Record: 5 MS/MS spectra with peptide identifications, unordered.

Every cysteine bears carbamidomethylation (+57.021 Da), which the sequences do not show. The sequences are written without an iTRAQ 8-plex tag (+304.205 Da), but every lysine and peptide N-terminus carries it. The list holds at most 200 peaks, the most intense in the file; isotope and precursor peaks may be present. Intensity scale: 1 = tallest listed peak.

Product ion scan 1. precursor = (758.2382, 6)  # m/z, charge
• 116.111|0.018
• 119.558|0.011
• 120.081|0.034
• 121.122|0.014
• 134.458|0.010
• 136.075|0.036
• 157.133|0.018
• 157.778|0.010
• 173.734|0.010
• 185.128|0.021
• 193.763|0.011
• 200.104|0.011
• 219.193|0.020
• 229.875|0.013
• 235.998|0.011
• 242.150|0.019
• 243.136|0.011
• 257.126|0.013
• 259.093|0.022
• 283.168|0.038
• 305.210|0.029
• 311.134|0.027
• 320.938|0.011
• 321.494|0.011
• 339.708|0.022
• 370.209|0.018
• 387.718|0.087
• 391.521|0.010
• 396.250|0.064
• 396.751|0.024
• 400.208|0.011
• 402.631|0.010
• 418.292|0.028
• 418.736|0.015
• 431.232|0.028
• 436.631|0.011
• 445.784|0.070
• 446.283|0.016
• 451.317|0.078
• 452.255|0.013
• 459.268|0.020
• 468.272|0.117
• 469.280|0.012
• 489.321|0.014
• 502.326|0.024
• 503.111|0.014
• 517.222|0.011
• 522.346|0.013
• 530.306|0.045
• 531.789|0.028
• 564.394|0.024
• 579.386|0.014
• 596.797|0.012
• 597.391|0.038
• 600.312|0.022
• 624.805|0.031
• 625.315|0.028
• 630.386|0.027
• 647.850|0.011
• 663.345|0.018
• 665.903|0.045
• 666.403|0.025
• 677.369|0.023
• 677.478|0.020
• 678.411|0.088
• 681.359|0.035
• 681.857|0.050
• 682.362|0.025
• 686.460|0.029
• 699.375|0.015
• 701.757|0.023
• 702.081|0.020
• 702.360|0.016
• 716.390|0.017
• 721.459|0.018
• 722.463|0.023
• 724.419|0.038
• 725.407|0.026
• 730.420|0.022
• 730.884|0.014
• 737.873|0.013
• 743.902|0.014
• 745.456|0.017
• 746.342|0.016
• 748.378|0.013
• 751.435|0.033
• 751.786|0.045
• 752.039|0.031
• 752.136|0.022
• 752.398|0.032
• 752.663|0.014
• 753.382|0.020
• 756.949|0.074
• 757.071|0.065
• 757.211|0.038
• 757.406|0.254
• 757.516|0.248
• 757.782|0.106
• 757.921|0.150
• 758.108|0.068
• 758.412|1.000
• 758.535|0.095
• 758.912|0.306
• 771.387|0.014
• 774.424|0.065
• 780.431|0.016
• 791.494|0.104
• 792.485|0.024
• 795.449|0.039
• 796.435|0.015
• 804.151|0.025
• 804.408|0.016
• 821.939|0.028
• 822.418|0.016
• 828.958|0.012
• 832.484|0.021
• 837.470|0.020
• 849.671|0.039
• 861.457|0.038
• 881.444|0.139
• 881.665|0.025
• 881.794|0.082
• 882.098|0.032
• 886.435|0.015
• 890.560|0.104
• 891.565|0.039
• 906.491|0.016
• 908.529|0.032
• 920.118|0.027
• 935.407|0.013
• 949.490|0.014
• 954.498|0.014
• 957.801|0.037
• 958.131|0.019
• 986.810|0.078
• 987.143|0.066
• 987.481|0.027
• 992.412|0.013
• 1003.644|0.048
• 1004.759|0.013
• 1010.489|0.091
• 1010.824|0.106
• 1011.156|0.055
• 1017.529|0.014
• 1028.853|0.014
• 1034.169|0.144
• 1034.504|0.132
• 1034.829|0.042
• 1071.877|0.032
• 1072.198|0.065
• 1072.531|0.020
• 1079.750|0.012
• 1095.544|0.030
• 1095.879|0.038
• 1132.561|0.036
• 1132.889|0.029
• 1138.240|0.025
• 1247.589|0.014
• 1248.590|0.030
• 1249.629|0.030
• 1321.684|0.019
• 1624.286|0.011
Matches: {"YPLIVLQQALAASNDPDDTKHFIHDDGVSPFANAVR via the M+1 peak": "85%", "YPLIVLQQALAASN(deam)DPDDTKHFIHDDGVSPFANAVR": "10%"}
What each peak is (top candidate):
reporter ion 116.111
reporter ion 121.122
immonium Y 136.075
int(AL-CO) 157.133
int(AL) 185.128
int(QA) 200.104
int(LQ) 242.150
int(QQ) 257.126
whole tag 305.210
int(LQQ) 370.209
y7²⁺ 387.718
y8²⁺ 431.232
y4 459.268
b1 468.272
b1 iso1 469.280
y5 530.306
int(PFANAV) 600.312
y6 677.369
b3 678.411
y7 774.424
b4 791.494
y8 861.457
y21³⁺ 881.444
b5 890.560
b5 iso1 891.565
y23³⁺ 957.801
y23³⁺ iso1 958.131
y24³⁺ 986.810
y24³⁺ iso1 987.143
y24³⁺ iso2 987.481
b6 1003.644
y25³⁺ 1010.489
y25³⁺ iso1 1010.824
y25³⁺ iso2 1011.156
y10 1017.529
y26³⁺ 1034.169
y26³⁺ iso1 1034.504
y27³⁺ 1071.877
y28³⁺ 1095.544
y28³⁺ iso1 1095.879
y11 1132.561
y29³⁺ 1138.240
y12 1247.589
y12 iso1 1248.590
y21²⁺ 1321.684

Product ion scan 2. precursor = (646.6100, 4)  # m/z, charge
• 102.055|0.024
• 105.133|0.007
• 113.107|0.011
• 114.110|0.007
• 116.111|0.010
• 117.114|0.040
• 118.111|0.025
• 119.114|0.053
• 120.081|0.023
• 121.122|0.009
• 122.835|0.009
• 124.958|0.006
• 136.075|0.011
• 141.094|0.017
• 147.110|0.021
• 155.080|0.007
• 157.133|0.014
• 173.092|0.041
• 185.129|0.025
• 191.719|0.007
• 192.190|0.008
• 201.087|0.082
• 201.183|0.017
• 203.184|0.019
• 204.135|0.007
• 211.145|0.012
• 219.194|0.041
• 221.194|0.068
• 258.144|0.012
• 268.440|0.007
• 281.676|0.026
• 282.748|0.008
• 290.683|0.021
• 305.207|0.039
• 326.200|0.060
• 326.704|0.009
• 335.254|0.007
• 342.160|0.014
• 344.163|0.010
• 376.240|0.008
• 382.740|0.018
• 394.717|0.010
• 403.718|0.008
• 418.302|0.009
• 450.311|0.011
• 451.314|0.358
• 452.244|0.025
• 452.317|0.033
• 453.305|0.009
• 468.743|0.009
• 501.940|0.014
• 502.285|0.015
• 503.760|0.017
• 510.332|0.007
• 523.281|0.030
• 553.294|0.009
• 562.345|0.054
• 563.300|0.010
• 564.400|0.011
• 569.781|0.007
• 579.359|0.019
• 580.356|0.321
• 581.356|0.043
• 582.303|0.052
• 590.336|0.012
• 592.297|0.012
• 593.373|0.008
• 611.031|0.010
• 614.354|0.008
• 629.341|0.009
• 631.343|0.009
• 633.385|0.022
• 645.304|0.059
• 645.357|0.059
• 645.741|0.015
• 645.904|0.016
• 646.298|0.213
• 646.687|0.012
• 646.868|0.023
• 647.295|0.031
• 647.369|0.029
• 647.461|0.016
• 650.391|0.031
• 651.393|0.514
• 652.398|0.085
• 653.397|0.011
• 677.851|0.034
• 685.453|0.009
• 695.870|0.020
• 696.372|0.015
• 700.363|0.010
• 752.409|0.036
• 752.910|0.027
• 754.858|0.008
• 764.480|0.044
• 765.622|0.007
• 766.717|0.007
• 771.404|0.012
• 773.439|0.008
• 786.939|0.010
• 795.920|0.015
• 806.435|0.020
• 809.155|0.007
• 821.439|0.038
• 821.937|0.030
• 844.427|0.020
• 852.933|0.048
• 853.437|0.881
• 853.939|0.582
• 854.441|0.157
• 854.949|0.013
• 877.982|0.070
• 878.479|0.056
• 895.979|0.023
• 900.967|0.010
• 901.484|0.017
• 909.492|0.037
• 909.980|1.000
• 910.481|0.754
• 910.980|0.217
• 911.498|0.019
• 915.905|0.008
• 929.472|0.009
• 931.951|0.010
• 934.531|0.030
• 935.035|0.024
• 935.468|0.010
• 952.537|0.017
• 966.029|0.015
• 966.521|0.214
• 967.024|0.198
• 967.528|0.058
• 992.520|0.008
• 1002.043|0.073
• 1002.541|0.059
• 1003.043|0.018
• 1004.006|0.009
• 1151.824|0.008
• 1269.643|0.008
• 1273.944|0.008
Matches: {"M(ox)APSVEAVRELSDLIAEK via the M+1 peak": "99%"}
What each peak is:
immonium E 102.055
reporter ion 113.107
reporter ion 114.110
reporter ion 116.111
reporter ion 117.114
reporter ion 118.111
reporter ion 119.114
reporter ion 121.122
int(IA-CO) 157.133
int(EA-CO) 173.092
int(IA) 185.129
int(EA) 201.087
y2-H2O²⁺ 281.676
y2²⁺ 290.683
y3²⁺ 326.200
y3²⁺ iso1 326.704
y4²⁺ 382.740
y1 451.314
b1 452.244
y1 iso1 452.317
b2 523.281
y2-H2O 562.345
y2 580.356
y2 iso1 581.356
b9²⁺ 631.343
y3-H2O 633.385
y3 651.393
y3 iso1 652.398
y3 iso2 653.397
b10²⁺ 695.870
b10²⁺ iso1 696.372
b11²⁺ 752.409
b11²⁺ iso1 752.910
y4 764.480
b12²⁺ 795.920
b5 806.435
b13-H2O²⁺ 844.427
b13²⁺ 853.437
b13²⁺ iso1 853.939
b13²⁺ iso2 854.441
b13²⁺ iso3 854.949
b14-H2O²⁺ 900.967
b14-NH3²⁺ 901.484
b14²⁺ 909.980
b14²⁺ iso1 910.481
b14²⁺ iso2 910.980
b6 935.468
b15²⁺ 966.521
b15²⁺ iso1 967.024
b15²⁺ iso2 967.528
b16²⁺ 1002.043
b16²⁺ iso1 1002.541
b16²⁺ iso2 1003.043

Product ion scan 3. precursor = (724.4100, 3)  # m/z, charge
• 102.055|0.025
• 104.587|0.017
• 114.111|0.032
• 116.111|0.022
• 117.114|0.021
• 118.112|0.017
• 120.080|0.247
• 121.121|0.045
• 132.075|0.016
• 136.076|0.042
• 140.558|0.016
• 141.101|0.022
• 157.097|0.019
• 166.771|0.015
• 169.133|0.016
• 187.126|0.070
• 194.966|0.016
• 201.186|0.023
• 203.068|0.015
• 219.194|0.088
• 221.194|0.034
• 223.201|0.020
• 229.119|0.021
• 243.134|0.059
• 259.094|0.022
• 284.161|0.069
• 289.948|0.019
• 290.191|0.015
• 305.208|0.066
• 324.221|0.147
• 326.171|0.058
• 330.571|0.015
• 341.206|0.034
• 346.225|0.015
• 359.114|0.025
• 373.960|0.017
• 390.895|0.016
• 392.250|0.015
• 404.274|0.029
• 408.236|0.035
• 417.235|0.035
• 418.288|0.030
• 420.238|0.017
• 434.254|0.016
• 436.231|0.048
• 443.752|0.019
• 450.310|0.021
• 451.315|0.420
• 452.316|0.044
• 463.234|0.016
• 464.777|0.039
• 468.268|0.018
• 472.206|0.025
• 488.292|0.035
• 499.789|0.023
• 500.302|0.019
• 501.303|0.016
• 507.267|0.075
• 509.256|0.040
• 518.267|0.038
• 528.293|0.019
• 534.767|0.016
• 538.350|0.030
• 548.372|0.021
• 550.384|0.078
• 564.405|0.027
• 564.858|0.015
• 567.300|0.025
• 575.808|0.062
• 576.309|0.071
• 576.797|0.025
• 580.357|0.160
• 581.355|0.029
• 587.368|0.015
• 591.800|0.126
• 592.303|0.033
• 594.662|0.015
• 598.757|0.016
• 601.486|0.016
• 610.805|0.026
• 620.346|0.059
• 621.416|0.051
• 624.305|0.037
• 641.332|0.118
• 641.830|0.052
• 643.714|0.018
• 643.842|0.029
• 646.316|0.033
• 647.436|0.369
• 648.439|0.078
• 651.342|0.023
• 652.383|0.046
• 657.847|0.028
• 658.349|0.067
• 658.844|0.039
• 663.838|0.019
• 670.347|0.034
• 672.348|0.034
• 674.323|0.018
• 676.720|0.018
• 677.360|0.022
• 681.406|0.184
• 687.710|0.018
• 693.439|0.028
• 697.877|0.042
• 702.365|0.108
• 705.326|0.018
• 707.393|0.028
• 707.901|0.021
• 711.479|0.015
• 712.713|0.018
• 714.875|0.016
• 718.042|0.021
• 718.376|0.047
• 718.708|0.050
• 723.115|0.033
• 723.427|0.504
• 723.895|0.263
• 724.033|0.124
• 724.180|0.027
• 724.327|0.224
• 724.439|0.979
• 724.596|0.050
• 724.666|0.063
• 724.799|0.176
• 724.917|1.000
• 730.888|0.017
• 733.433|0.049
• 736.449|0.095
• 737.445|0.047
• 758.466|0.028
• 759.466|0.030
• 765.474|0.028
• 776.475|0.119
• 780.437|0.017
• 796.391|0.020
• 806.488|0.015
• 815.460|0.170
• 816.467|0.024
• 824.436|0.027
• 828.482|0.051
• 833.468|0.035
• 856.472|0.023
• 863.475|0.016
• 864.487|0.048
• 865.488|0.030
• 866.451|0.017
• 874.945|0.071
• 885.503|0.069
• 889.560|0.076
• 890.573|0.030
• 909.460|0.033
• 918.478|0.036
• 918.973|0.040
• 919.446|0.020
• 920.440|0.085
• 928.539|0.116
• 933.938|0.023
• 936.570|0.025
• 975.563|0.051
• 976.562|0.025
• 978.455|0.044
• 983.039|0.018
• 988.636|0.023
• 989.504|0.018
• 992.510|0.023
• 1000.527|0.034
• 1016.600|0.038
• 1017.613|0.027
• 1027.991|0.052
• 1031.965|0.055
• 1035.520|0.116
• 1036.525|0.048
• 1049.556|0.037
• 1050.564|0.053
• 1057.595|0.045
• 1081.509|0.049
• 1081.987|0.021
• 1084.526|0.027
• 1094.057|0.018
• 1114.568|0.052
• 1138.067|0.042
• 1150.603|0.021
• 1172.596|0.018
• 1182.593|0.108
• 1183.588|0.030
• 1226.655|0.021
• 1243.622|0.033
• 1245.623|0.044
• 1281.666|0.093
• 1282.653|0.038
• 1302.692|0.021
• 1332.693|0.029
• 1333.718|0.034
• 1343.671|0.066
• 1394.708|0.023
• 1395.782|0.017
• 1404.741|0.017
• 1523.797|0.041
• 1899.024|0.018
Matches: {"SLGDGVSDFVLEPVK via the M+1 peak": "98%"}
What each peak is:
immonium E 102.055
reporter ion 114.111
reporter ion 116.111
reporter ion 117.114
reporter ion 118.112
reporter ion 121.121
y3²⁺ 324.221
int(EPV) 326.171
y1 451.315
y1 iso1 452.316
y2 550.384
y3 647.436
y3 iso1 648.439
y4-H2O 758.466
y4-H2O iso1 759.466
y4 776.475
b6-H2O 815.460
b6-H2O iso1 816.467
y13-H2O²⁺ 824.436
b6 833.468
y5 889.560
y6 988.636
b8 1035.520
b8 iso1 1036.525
b9 1182.593
b9 iso1 1183.588
b10 1281.666
b12 1523.797

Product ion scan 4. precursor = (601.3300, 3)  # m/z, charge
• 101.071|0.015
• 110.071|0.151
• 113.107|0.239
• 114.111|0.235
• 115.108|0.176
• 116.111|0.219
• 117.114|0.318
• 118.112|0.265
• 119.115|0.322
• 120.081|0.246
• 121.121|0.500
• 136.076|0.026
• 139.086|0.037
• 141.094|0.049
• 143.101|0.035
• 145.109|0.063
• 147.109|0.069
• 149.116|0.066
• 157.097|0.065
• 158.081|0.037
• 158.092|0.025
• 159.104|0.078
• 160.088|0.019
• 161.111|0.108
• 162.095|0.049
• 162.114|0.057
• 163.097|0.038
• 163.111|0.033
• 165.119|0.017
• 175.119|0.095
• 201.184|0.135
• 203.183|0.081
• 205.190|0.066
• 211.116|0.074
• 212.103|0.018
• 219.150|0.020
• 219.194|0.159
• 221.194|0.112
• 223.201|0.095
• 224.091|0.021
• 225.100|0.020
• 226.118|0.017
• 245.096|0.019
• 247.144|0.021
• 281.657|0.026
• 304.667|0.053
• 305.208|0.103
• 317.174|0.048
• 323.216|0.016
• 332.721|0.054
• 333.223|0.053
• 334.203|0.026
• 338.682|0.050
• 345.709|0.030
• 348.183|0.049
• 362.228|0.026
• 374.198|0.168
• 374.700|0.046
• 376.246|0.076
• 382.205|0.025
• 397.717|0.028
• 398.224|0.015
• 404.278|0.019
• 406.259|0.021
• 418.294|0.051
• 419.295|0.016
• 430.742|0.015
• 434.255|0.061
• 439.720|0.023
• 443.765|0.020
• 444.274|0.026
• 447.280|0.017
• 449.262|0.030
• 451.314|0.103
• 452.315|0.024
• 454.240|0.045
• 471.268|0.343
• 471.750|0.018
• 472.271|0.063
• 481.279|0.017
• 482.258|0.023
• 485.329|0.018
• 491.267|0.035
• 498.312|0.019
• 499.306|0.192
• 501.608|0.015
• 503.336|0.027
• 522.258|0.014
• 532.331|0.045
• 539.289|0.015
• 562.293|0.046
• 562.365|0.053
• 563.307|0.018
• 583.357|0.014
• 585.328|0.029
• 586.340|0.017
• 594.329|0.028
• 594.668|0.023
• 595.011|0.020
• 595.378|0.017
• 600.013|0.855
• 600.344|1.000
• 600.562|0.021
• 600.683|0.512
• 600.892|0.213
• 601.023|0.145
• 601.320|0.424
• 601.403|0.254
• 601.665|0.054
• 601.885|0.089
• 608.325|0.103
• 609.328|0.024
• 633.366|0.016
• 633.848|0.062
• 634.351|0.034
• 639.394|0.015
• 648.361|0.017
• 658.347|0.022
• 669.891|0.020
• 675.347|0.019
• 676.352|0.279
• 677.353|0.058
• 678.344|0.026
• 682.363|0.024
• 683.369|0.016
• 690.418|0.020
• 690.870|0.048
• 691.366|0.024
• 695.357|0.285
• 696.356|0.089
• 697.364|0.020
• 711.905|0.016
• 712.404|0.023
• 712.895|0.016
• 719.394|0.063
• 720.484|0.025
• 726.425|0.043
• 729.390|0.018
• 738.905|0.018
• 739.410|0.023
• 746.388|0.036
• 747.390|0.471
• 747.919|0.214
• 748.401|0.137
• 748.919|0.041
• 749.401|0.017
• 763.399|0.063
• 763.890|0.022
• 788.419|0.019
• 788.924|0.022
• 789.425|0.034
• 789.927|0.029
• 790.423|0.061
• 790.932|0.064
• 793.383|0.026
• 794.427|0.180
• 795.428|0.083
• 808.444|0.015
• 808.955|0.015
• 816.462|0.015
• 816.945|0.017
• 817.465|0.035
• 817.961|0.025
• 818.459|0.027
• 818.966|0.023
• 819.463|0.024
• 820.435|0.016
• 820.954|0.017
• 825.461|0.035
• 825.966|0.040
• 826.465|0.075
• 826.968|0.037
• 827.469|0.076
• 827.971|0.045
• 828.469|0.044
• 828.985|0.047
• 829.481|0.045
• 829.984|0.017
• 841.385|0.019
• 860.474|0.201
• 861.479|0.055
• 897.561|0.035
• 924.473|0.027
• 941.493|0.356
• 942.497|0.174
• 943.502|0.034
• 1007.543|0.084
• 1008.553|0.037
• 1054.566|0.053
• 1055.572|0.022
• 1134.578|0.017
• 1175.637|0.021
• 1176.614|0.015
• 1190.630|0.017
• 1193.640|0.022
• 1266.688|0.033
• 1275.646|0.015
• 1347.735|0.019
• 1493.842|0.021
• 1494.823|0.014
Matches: {"EGANAIFVSHPQAR via the M+1 peak": "99%"}
What each peak is:
immonium Q 101.071
immonium H 110.071
reporter ion 113.107
reporter ion 114.111
reporter ion 115.108
reporter ion 116.111
reporter ion 117.114
reporter ion 118.112
reporter ion 119.115
reporter ion 121.121
y1-NH3 158.092
y1 175.119
int(FV-CO) 219.150
int(SH) 225.100
int(PQ) 226.118
int(FV) 247.144
y5²⁺ 304.667
y6²⁺ 348.183
y7²⁺ 397.717
a1 406.259
b1 434.255
y4-NH3 454.240
y4 471.268
y4 iso1 472.271
b2 491.267
y10²⁺ 563.307
y5 608.325
y5 iso1 609.328
a4 648.361
b4-H2O 658.347
y13-H2O²⁺ 675.347
b4 676.352
b4 iso1 677.353
y6 695.357
y6 iso1 696.356
y6 iso2 697.364
a5 719.394
b5-H2O 729.390
b5 747.390
y7 794.427
y7 iso1 795.428
b6 860.474
b6 iso1 861.479
y8-NH3 924.473
y8 941.493
y8 iso1 942.497
y8 iso2 943.502
b7 1007.543
b7 iso1 1008.553
y9 1054.566
y9 iso1 1055.572
b9-H2O 1175.637
b9-NH3 1176.614
b9 1193.640

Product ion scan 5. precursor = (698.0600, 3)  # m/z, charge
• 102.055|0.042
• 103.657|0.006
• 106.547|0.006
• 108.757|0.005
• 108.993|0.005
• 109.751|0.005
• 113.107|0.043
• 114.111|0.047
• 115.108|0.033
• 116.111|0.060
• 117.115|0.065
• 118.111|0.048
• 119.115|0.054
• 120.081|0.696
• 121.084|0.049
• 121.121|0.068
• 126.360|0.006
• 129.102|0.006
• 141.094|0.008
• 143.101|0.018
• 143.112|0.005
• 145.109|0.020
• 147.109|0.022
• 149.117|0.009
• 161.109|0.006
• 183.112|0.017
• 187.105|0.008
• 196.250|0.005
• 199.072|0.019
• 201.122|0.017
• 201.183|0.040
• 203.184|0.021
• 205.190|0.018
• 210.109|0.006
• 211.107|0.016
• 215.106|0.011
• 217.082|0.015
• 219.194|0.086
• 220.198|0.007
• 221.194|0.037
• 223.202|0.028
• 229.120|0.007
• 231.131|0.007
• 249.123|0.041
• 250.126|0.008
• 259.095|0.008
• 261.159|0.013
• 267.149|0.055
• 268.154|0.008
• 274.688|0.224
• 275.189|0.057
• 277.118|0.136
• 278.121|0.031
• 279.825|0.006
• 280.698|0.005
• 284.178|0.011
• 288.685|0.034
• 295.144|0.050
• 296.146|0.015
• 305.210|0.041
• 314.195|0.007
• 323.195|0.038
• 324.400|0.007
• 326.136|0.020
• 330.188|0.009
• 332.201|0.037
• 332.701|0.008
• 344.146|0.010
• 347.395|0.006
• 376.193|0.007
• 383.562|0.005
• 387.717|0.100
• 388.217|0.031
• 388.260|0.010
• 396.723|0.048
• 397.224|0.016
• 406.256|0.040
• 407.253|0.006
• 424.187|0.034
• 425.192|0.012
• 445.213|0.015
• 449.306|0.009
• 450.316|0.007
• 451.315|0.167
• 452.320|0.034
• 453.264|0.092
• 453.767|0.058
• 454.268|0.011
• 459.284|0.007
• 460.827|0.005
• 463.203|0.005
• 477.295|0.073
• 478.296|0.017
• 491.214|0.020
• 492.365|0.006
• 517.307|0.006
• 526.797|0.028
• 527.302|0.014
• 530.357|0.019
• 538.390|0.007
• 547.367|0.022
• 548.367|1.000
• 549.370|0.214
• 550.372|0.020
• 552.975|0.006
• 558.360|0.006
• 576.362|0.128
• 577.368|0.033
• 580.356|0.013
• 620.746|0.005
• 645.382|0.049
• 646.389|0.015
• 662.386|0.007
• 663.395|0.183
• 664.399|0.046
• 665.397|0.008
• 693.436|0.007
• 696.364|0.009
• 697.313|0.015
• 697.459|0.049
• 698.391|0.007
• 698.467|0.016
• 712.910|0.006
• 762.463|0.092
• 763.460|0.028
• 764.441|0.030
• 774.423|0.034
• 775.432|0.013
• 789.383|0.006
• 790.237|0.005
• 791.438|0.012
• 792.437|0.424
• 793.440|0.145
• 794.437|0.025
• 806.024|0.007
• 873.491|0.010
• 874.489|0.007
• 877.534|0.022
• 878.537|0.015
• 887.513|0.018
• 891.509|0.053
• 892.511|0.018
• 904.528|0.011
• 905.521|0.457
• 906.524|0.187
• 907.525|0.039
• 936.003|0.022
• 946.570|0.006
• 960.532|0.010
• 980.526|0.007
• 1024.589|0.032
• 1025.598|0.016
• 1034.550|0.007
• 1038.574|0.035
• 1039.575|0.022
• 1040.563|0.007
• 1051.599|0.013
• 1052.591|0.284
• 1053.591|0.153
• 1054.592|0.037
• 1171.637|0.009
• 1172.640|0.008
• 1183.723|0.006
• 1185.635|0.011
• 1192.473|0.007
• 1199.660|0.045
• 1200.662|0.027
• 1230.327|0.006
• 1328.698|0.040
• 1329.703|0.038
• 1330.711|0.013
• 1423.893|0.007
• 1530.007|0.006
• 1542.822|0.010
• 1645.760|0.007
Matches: {"TAVSELFFEVDPK via the M+2 peak": "99%"}
What each peak is:
immonium E 102.055
reporter ion 113.107
reporter ion 114.111
reporter ion 115.108
reporter ion 116.111
reporter ion 117.115
reporter ion 118.111
reporter ion 119.115
reporter ion 121.121
int(VS) 187.105
int(SE-H2O) 199.072
int(SE) 217.082
int(FE-CO) 249.123
int(FE-CO) iso1 250.126
int(LF) 261.159
int(FF-CO) 267.149
int(FF-CO) iso1 268.154
y2²⁺ 274.688
y2²⁺ iso1 275.189
int(FE) 277.118
int(FE) iso1 278.121
int(FF) 295.144
int(FF) iso1 296.146
whole tag 305.210
y3-H2O²⁺ 323.195
int(EVD-H2O) 326.136
y3²⁺ 332.201
y3²⁺ iso1 332.701
int(EVD) 344.146
b1 406.256
int(FFE) 424.187
int(FFE) iso1 425.192
y1 451.315
y1 iso1 452.320
b2-H2O 459.284
b2 477.295
b2 iso1 478.296
int(FEVD) 491.214
y2-H2O 530.357
y2 548.367
y2 iso1 549.370
y2 iso2 550.372
b3 576.362
b3 iso1 577.368
b4-H2O 645.382
b4-H2O iso1 646.389
b4 663.395
b4 iso1 664.399
b4 iso2 665.397
y4 762.463
y4 iso1 763.460
a5 764.441
b5-H2O 774.423
b5-H2O iso1 775.432
b5 792.437
b5 iso1 793.440
b5 iso2 794.437
y5-H2O 873.491
y5-H2O iso1 874.489
b6-H2O 887.513
y5 891.509
y5 iso1 892.511
b6 905.521
b6 iso1 906.524
b6 iso2 907.525
a7 1024.589
a7 iso1 1025.598
y6 1038.574
y6 iso1 1039.575
b7 1052.591
b7 iso1 1053.591
b7 iso2 1054.592
y7 1185.635
b8 1199.660
b8 iso1 1200.662
b9 1328.698
b9 iso1 1329.703
b9 iso2 1330.711

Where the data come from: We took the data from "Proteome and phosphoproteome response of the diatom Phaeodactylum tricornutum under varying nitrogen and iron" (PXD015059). The origin of the sample is Phaeodactylum tricornutum. The diatom Phaeodactylum tricornutum was grown under varying iron levels over a diel cycle, or under short-term nitrogen changes with different nitrogen sources. The proteome and phosphoproteome were profiled with iTRAQ labelling to find phosphorylation changes tied to nutrient status. The proteins were cleaved with trypsin. MS used: LTQ Orbitrap Velos.